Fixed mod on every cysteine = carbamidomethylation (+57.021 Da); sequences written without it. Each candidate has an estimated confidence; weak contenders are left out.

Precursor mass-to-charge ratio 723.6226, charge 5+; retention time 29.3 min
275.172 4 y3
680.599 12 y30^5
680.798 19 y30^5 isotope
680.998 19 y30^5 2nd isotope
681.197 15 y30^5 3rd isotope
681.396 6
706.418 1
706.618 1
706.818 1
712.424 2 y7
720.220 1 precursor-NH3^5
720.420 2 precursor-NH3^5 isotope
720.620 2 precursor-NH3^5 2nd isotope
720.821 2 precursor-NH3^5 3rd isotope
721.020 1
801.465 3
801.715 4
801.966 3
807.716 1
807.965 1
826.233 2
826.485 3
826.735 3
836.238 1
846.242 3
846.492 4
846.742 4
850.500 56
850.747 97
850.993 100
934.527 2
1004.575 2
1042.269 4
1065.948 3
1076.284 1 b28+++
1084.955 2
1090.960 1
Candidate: SKPVNKDRYISKMFLRGDSVIVVLRNPLIAGK (60%); alternatively none of these (40%)
Precursor neutral mass: 3613.077 Da

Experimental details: This sample is of Homo sapiens origin. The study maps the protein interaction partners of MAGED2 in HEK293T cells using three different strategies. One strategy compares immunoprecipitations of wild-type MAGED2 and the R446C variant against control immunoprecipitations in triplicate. Sample conditions: strain: HEK293T; material: cells; treatment: control immunoprecipitation. Proteolytic enzyme: trypsin. Ion dissociation was performed by HCD.